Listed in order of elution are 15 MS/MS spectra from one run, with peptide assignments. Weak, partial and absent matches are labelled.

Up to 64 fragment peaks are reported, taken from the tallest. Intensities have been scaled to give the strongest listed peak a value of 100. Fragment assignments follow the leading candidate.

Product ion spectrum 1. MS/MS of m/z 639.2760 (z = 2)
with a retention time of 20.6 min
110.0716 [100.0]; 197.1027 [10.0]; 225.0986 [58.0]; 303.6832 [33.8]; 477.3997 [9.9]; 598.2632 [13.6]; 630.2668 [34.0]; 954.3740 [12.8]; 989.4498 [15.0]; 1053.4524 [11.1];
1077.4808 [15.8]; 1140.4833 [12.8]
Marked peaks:
imm. H	110.0716
b(2)	225.0986
precursor-H2O 2+	630.2668
y(9)-CH4SO	989.4498
y(8)	954.3740
y(10)	1140.4833
y(9)	1053.4524
a(2)	197.1027
Possible peptides: {"HSVSSAEEM[Oxidation]ER": 0.90}
Source protein: F420-dependent glucose-6-phosphate dehydrogenase (fgd, A0A9R0NWI9)
Neutral mass: 1276.537 Da

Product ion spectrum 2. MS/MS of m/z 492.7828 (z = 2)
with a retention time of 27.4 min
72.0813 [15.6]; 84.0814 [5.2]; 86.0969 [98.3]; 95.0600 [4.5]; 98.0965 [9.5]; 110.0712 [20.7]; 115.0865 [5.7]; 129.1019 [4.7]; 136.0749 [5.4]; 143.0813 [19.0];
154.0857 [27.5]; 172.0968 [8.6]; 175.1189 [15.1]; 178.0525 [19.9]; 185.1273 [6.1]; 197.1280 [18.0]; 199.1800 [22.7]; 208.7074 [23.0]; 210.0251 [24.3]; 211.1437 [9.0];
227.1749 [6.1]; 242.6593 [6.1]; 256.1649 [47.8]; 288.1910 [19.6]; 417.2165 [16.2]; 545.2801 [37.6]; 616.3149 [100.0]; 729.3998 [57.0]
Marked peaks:
y(5)	616.3149
imm. L/I	86.0969
y(6)	729.3998
b(3)	256.1649
y(4)	545.2801
internal LL-CO	199.1800
b(2)	143.0813
y(3)	417.2165
y(1)	175.1189
internal LL	227.1749
internal AL	185.1273
a(2)	115.0865
Possible peptides: {"AALLAQQNR": 0.99}
Source protein: Circadian input-output histidine kinase CikA (RAM_34820, A0A9R0P368)
Neutral mass: 983.551 Da

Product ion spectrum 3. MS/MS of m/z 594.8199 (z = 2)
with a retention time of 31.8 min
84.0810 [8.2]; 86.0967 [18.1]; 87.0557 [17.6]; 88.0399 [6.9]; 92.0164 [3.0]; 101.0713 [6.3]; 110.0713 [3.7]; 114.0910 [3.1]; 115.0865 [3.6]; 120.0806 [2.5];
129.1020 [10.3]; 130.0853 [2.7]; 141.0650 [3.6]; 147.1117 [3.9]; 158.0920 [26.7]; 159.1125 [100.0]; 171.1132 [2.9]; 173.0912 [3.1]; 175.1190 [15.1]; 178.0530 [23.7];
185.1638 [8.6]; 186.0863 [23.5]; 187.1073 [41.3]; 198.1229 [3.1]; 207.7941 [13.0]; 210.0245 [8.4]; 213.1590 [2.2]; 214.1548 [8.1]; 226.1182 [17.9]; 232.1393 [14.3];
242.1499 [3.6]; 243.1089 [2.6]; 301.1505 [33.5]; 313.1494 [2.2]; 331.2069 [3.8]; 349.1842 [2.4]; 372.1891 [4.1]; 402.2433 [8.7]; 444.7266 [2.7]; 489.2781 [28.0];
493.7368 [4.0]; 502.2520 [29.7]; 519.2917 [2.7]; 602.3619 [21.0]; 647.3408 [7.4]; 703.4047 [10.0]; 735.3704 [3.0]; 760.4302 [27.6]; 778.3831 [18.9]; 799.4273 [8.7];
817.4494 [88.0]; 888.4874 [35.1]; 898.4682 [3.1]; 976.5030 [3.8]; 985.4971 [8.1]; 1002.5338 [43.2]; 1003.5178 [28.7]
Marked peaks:
a(2)	159.1125
y(9)	817.4494
y(11)	1002.5338
b(2)	187.1073
y(10)	888.4874
b(3)	301.1505
y(5)	489.2781
y(8)	760.4302
y(1)-NH3	158.0920
internal NA	186.0863
y(6)	602.3619
imm. L/I	86.0967
imm. N	87.0557
y(1)	175.1190
y(2)	232.1393
y(7)	703.4047
y(4)	402.2433
y(11)-NH3	985.4971
b(4)	372.1891
y(3)	331.2069
internal AV	171.1132
internal NAG	243.1089
Possible peptides: {"SVNAGGTLSAVGR": 0.99}
Source protein: Uncharacterized protein (RAM_35040, A0A9R0P369)
Neutral mass: 1187.625 Da

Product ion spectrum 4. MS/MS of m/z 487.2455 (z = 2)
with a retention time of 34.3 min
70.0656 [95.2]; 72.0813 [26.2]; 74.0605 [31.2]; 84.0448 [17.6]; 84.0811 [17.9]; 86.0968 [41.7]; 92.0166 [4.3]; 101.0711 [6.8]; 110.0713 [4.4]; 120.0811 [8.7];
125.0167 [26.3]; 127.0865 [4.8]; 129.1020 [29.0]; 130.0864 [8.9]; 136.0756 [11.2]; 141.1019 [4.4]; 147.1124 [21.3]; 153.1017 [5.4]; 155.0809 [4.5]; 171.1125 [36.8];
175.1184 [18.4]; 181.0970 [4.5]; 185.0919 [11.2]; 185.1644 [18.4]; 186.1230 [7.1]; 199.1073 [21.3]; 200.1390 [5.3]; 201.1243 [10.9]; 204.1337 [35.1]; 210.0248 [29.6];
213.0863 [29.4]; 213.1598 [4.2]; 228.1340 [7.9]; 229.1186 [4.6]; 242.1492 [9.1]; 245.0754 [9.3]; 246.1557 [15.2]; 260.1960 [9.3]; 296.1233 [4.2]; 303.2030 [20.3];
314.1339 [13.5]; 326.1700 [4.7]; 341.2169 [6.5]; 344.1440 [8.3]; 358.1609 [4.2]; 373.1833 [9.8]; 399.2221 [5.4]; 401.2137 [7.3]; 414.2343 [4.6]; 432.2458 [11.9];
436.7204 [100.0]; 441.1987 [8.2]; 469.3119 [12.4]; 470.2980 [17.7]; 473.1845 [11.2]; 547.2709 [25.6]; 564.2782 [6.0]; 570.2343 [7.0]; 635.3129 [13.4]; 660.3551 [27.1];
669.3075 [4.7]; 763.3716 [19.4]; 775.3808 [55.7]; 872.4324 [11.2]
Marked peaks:
y(8) 2+	436.7204
imm. P	70.0656
y(7)	775.3808
imm. L/I	86.0968
a(2)	171.1125
y(2)	204.1337
a(1)	74.0605
internal PD	213.0863
y(1)-H2O	129.1020
y(6)	660.3551
imm. V	72.0813
y(5)	547.2709
b(2)	199.1073
y(1)	147.1124
y(3)	303.2030
imm. K-NH3	84.0811
imm. E-H2O	84.0448
b(3)	314.1339
y(4)	432.2458
internal PD-CO	185.0919
internal DIDE	473.1845
y(8)	872.4324
internal DI-CO	201.1243
internal DE	245.0754
y(1)-NH3	130.0864
internal DID	344.1440
internal PDID	441.1987
y(2)-H2O	186.1230
internal PDIDEV	669.3075
internal PDI	326.1700
y(4)-H2O	414.2343
internal DI	229.1186
b(2)-H2O	181.0970
b(3)-H2O	296.1233
internal IDE	358.1609
Possible peptides: {"TPDIDEVGK": 0.99}
Source protein: Alanine--tRNA ligase (alaS, A0A9R0NV71)
Neutral mass: 972.476 Da

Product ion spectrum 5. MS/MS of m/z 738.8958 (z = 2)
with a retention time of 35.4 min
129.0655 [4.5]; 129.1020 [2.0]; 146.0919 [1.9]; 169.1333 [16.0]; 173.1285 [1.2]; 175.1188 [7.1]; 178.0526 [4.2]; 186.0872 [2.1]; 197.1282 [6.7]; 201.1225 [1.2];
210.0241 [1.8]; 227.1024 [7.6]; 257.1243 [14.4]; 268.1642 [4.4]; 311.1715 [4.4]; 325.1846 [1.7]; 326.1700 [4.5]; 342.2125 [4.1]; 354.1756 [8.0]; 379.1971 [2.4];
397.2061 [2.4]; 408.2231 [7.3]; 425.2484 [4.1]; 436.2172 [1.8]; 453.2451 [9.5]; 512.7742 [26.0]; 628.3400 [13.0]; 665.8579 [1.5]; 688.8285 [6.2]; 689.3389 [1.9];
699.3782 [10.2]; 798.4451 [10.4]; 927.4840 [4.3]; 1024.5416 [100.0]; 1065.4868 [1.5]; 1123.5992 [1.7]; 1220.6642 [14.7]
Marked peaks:
y(10)	1024.5416
y(10) 2+	512.7742
internal PV-CO	169.1333
y(12)	1220.6642
b(3)	257.1243
y(6)	628.3400
y(8)	798.4451
y(7)	699.3782
b(5)	453.2451
b(4)	354.1756
internal PE	227.1024
y(1)	175.1188
internal PV	197.1282
b(2)	129.0655
internal VPE	326.1700
internal VAP	268.1642
y(9)	927.4840
a(5)	425.2484
internal PEVA	397.2061
internal GQ	186.0872
b(5)-NH3	436.2172
y(11)	1123.5992
internal QPV	325.1846
y(13)-H2O 2+	665.8579
Possible peptides: {"AGQPVPEVAPAVADR": 0.99}
Source protein: Methyltransferase type 11 domain-containing protein (RAM_00600, A0A9R0NQ81)
Neutral mass: 1475.777 Da

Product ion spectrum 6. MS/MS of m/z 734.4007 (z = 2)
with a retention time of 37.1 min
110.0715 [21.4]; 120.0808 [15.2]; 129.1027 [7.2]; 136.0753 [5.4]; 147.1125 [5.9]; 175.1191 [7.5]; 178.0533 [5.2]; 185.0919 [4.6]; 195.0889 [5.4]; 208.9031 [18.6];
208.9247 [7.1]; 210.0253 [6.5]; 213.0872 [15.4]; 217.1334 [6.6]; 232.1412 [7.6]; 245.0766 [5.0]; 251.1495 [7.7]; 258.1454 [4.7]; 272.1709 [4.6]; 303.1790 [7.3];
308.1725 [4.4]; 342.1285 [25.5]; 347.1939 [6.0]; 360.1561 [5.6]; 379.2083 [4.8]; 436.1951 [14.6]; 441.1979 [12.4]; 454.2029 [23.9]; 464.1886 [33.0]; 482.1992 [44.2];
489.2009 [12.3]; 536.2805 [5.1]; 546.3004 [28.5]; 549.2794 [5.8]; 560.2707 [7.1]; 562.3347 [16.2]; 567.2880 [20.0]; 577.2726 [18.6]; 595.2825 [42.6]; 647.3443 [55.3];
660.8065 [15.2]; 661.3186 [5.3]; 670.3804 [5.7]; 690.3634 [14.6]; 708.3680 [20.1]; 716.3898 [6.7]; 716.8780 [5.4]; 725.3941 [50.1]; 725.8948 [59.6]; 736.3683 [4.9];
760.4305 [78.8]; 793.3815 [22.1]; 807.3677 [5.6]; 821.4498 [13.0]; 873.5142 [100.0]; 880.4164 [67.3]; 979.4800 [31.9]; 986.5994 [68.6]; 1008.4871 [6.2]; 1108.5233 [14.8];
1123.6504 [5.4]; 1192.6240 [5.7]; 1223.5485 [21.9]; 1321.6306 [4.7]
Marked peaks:
y(9)	873.5142
y(8)	760.4305
y(10)	986.5994
precursor-NH3 2+	725.8948
y(7)	647.3443
precursor-H2O 2+	725.3941
b(5)	482.1992
b(6)	595.2825
b(5)-H2O	464.1886
y(6)	546.3004
a(5)	454.2029
imm. H	110.0715
b(7)	708.3680
a(6)	567.2880
b(6)-H2O	577.2726
y(11) 2+	562.3347
b(7)-H2O	690.3634
b(8)	821.4498
internal HL	251.1495
y(2)	232.1412
y(1)	175.1191
y(3)	303.1790
internal GH	195.0889
y(11)	1123.6504
internal AGHL	379.2083
internal SVA	258.1454
internal GHL	308.1725
Possible peptides: {"ESAGHLLLTGSVAGR": 0.99}
Source protein: Short-chain dehydrogenase/reductase (RAM_24880, A0A9R0UA41)
Neutral mass: 1466.787 Da
Another precursor seems to contribute: FPDEVSGAETYPR [z=2] - y(2) 272.1709, b(3) 360.1561, b(4) 489.2009, y(4) 536.2805, y(7) 793.3815, y(8) 880.4164, y(9) 979.4800, y(10) 1108.5233, y(11) 1223.5485

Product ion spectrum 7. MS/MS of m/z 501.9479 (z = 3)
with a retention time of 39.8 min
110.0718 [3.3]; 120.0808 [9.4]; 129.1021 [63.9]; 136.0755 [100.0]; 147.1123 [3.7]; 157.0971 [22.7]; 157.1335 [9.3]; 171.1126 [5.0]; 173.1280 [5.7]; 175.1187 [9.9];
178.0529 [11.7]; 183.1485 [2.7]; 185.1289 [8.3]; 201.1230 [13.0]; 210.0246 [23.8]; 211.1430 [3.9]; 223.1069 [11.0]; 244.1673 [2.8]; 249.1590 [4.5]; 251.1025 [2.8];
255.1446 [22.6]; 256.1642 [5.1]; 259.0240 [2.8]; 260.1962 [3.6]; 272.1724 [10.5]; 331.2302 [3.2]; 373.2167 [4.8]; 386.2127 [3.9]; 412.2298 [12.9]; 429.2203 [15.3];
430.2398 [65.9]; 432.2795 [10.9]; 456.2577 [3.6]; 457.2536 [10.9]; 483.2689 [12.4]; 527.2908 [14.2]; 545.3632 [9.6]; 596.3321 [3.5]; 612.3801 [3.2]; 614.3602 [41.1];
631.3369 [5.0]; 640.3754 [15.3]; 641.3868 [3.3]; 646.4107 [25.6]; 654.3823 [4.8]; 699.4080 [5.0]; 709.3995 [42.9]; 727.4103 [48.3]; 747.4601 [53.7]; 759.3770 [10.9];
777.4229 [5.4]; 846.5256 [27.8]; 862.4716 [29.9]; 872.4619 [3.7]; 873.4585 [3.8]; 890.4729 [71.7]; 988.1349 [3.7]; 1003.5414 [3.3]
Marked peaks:
imm. Y	136.0755
b(8)	890.4729
y(4)	430.2398
b(7)	727.4103
b(7)-H2O	709.3995
y(6)	614.3602
a(8)	862.4716
y(2)-NH3	255.1446
b(6)	640.3754
b(5)	527.2908
internal LS	201.1230
y(4)-H2O	412.2298
y(5)-H2O	483.2689
internal SY-CO	223.1069
y(2)	272.1724
y(1)	175.1187
internal AL-CO	157.1335
internal AL	185.1289
internal LS-CO	173.1280
y(7)	777.4229
a(7)	699.4080
y(3)	373.2167
b(8)-NH3	873.4585
b(8)-H2O	872.4619
b(4)	456.2577
b(9)	1003.5414
a(6)	612.3801
internal SY	251.1025
Possible peptides: {"LRGEALSYLAGTPR": 0.99}
Source protein: Ribonucleoside-diphosphate reductase (RAM_14635, A0A9R0U8C9)
Neutral mass: 1502.822 Da
Another precursor seems to contribute: GVVTTITALK [z=2] - y(1) 147.1123, b(2) 157.0971, b(3) 256.1642, y(2) 260.1962, y(3) 331.2302, y(4) 432.2795, y(5) 545.3632, y(6) 646.4107, y(7) 747.4601, y(8) 846.5256

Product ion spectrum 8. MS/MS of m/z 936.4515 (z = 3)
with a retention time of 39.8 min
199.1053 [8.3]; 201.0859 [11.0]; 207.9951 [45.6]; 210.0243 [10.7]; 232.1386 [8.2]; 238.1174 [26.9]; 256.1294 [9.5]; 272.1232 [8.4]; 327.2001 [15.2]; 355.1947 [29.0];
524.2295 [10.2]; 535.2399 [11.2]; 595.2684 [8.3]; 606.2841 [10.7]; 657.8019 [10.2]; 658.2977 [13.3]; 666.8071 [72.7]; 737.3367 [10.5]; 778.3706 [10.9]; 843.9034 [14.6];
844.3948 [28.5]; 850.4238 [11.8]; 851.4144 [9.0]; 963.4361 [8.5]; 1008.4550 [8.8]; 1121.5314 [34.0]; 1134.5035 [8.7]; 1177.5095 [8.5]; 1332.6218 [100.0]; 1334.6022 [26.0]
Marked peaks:
y(14)	1332.6218
y(14) 2+	666.8071
b(12)	1121.5314
internal PTGV	355.1947
internal PTG-H2O	238.1174
internal AAAL	327.2001
y(18) 2+	843.9034
y(14)-NH3 2+	658.2977
y(5)	535.2399
b(2)	201.0859
y(8)	778.3706
y(6)	606.2841
y(14)-H2O 2+	657.8019
internal PPAEE	524.2295
internal PTG	256.1294
b(11)	1008.4550
y(12)	1134.5035
y(10)	963.4361
b(3)	272.1232
internal PPAEEA	595.2684
internal PT	199.1053
y(2)	232.1386
Possible peptides: {"AEAPPAEEAAALPTGVPTGNGQTAASSEGR": 0.90}
Source protein: Protein translocase subunit SecA (secA, A0A9R0UD92)
Neutral mass: 2806.333 Da

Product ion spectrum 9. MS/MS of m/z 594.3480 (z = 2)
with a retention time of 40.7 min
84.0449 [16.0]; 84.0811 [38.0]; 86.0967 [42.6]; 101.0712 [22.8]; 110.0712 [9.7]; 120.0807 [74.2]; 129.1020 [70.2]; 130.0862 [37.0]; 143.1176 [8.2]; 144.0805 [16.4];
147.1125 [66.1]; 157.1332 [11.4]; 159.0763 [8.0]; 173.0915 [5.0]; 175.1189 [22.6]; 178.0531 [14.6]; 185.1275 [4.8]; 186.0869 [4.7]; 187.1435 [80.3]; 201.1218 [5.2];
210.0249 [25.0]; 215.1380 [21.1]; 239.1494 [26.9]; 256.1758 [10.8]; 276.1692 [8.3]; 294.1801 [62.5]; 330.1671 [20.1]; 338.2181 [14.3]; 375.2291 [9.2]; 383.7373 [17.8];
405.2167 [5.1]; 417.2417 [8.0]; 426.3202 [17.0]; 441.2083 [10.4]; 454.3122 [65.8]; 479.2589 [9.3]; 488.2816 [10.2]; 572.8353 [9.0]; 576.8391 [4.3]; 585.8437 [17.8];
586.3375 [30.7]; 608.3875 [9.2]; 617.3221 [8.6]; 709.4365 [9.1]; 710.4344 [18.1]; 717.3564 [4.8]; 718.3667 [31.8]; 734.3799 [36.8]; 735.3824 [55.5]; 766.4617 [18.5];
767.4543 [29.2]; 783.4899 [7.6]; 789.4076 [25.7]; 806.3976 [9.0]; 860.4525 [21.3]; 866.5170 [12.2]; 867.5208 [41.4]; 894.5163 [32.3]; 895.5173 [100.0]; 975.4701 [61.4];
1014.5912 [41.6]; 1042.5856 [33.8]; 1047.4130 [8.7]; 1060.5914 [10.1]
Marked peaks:
imm. F	120.0807
y(1)-H2O	129.1020
y(1)	147.1125
b(4)	454.3122
y(2)	294.1801
imm. K-NH3	84.0811
y(1)-NH3	130.0862
y(7)	734.3799
b(9)	894.5163
b(2)-NH3	239.1494
imm. Q	101.0712
b(8)	766.4617
b(8) 2+	383.7373
a(4)	426.3202
imm. Q-NH3	84.0449
b(3)-NH3	338.2181
a(9)	866.5170
b(2)	256.1758
internal PGTGQ	441.2083
y(4)	479.2589
b(6)	608.3875
b(7)	709.4365
y(2)-H2O	276.1692
y(3)-NH3	405.2167
y(7)-NH3	717.3564
Possible peptides: {"VRVVPGTGQFK": 0.99}
Source protein: Small ribosomal subunit protein uS9 (rpsI, A0A9R0U647)
Neutral mass: 1186.681 Da
Another precursor seems to contribute: TLDAATEAIER [z=2] - y(1) 175.1189, b(2) 215.1380, b(3) 330.1671, y(3) 417.2417, y(4) 488.2816, y(5) 617.3221, y(6) 718.3667, y(7) 789.4076, y(9) 975.4701

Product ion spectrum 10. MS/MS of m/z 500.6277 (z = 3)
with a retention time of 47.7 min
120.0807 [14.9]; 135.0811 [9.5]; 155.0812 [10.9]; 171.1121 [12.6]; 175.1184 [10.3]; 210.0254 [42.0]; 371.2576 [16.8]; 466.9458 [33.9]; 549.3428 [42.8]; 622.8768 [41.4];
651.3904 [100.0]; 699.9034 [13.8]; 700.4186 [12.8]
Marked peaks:
y(12) 2+	651.3904
y(10) 2+	549.3428
y(11) 2+	622.8768
y(13) 3+	466.9458
y(6) 2+	371.2576
imm. F	120.0807
a(2)	171.1121
internal PG	155.0812
y(1)	175.1184
Possible peptides: {"TPGFVAADLIALRR": 0.90}
Source protein: ATPase (RAM_43965, A0A9R0P6T5)
Neutral mass: 1498.861 Da

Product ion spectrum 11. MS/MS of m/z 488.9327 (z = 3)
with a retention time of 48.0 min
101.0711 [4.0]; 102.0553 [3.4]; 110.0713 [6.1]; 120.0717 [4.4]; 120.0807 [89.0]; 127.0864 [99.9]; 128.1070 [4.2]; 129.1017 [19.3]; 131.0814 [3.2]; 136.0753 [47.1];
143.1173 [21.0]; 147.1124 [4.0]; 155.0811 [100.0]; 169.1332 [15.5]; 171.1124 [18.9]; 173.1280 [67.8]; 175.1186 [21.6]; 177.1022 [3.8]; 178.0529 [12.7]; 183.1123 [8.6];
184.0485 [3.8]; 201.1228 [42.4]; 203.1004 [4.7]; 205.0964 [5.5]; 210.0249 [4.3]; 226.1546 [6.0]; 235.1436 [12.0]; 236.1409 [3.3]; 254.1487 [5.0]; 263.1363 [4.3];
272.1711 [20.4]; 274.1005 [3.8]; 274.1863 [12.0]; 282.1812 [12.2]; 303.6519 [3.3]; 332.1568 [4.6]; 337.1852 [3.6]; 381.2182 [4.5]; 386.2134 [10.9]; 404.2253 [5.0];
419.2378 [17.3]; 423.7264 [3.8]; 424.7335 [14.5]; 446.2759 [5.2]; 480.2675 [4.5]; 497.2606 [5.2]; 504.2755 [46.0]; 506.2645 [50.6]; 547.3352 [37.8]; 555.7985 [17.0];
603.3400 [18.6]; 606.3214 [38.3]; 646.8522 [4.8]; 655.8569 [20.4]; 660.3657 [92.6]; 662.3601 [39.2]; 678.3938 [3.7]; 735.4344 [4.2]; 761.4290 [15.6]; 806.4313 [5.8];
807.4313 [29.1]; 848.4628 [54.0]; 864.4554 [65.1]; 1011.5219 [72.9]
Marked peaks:
b(2)	155.0811
a(2)	127.0864
imm. F	120.0807
y(8)	1011.5219
internal VT-CO	173.1280
y(7)	848.4628
y(8) 2+	506.2645
imm. Y	136.0753
internal VT	201.1228
y(5)	662.3601
y(10) 2+	606.3214
y(4)	547.3352
y(1)	175.1186
y(2)	272.1711
y(11) 2+	655.8569
y(3)	419.2378
y(9) 2+	555.7985
y(6)	761.4290
y(7) 2+	424.7335
internal VY-CO	235.1436
internal VT-H2O	183.1123
a(3)	226.1546
y(8)-H2O 2+	497.2606
b(3)	254.1487
y(11)-H2O 2+	646.8522
y(6) 2+	381.2182
internal VY	263.1363
b(4)-H2O	337.1852
b(3)-H2O	236.1409
Possible peptides: {"GPVTVYSVDKFPR": 0.99}
Source protein: 2,3,4,5-tetrahydropyridine-2,6-dicarboxylate N-succinyltransferase (dapD, A0A9R0NS25)
Neutral mass: 1463.776 Da

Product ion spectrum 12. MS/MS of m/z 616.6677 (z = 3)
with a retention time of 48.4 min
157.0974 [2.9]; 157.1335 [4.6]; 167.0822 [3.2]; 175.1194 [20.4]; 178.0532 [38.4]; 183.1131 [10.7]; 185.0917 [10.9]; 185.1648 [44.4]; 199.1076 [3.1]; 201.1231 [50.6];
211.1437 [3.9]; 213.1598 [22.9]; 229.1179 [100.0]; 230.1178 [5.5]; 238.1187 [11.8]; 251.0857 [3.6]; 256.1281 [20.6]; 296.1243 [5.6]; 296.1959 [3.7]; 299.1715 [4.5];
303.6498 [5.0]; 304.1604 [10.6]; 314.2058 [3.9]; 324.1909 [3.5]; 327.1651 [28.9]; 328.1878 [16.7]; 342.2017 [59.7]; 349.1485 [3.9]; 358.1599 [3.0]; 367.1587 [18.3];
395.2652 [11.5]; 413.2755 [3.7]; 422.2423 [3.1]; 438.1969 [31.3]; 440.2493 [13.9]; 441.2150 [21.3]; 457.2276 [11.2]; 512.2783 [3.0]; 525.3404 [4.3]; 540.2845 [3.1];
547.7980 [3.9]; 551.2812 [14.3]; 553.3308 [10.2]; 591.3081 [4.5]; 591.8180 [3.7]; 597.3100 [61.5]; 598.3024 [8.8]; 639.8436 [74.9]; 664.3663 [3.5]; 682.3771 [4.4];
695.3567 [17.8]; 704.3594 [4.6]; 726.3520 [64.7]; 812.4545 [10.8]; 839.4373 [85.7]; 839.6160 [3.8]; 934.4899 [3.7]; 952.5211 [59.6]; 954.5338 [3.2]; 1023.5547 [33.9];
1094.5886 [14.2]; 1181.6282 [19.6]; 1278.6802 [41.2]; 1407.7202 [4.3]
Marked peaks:
b(2)	229.1179
y(7)	839.4373
y(12) 2+	639.8436
y(6)	726.3520
y(5)	597.3100
b(3)	342.2017
y(8)	952.5211
a(2)	201.1231
internal LV-CO	185.1648
y(12)	1278.6802
y(9)	1023.5547
internal PSAA	327.1651
internal LV	213.1598
y(3)	441.2150
internal PSA	256.1281
y(1)	175.1194
y(11)	1181.6282
y(13)-H2O 2+	695.3567
internal DLV	328.1878
y(10)	1094.5886
internal PSAAL	440.2493
internal PSA-H2O	238.1187
internal DLVE	457.2276
internal PS	185.0917
y(2)	304.1604
internal PSAALL	553.3308
y(13) 2+	704.3594
y(11) 2+	591.3081
y(13)	1407.7202
y(10) 2+	547.7980
a(3)	314.2058
b(3)-H2O	324.1909
internal PS-H2O	167.0822
y(4)	540.2845
y(9) 2+	512.2783
internal GV	157.0974
Possible peptides: {"IDLVEPSAALLEGVHER": 0.99}
Source protein: Methyltransferase domain-containing protein (RAM_47910, A0A9R0PDF1)
Neutral mass: 1846.981 Da

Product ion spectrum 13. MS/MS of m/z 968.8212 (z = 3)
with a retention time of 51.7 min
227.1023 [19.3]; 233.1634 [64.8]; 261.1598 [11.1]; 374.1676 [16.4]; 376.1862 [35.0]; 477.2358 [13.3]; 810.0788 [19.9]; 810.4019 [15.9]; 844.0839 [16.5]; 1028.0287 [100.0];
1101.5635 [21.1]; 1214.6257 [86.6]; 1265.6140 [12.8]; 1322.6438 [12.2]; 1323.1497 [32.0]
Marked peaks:
y(19) 2+	1028.0287
a(2)	233.1634
b(3)	376.1862
y(24) 2+ M+1	1323.1497
y(20) 2+	1101.5635
internal PE	227.1023
b(4)	477.2358
y(24) 2+	1322.6438
b(2)	261.1598
Possible peptides: {"LFDTPEFPAEYKDEAGSHAEVLGLLR": 0.60, "something unlisted": 0.40}
Neutral mass: 2903.442 Da

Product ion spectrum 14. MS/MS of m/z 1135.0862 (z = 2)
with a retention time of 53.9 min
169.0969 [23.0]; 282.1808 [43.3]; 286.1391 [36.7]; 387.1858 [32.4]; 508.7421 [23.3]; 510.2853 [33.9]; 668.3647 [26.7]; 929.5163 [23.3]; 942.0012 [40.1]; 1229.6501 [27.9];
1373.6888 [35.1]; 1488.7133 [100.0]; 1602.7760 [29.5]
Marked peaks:
y(16)	1488.7133
internal PAL	282.1808
y(20) 2+	942.0012
b(3)	286.1391
y(15)	1373.6888
b(4)	387.1858
y(13)	1229.6501
b(7)	668.3647
y(9)	929.5163
internal PA	169.0969
Possible peptides: {"DGLTPALIDSGSGGVELNAANVAK": 0.90}
Source protein: Phosphate-binding protein (RAM_46195, A0A9R0P7J7)
Neutral mass: 2268.158 Da

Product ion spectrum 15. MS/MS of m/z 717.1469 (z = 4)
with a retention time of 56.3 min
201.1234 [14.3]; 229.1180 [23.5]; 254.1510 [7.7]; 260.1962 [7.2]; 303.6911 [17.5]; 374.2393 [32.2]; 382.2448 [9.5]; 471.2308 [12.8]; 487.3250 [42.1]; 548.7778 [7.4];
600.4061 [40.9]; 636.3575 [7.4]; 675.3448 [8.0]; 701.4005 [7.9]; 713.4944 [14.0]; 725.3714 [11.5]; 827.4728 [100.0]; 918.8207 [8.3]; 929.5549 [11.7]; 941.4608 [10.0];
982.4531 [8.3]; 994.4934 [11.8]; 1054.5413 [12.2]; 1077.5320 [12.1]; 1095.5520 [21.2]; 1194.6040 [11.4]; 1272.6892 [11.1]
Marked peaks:
y(15) 2+	827.4728
y(4)	487.3250
y(5)	600.4061
y(3)	374.2393
b(2)	229.1180
b(10)-H2O	1095.5520
a(2)	201.1234
y(6)	713.4944
b(9)-H2O	994.4934
y(8)	929.5549
b(11)-H2O	1194.6040
y(11)	1272.6892
internal PGVK	382.2448
y(19) 3+	701.4005
internal VPG	254.1510
y(2)	260.1962
Possible peptides: {"IDGVLHEFTTVPGVKEDVTDIILNLK": 0.90}
Source protein: DNA-directed RNA polymerase subunit alpha (rpoA, A0A9R0NRB7)
Neutral mass: 2864.558 Da

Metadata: The sample was obtained from Amycolatopsis mediterranei S699. Cells lysed in SDS/DTT buffer with heat-freeze cycles and bead beating, acetone/TCA precipitation, trypsin digestion (in-solution or in-gel), nanoLC C18 reversed-phase with data-dependent MS/MS on an Orbitrap. Experimental condition: material: cells. The protein sample was treated with trypsin for digestion. Note that the instrument was Q Exactive.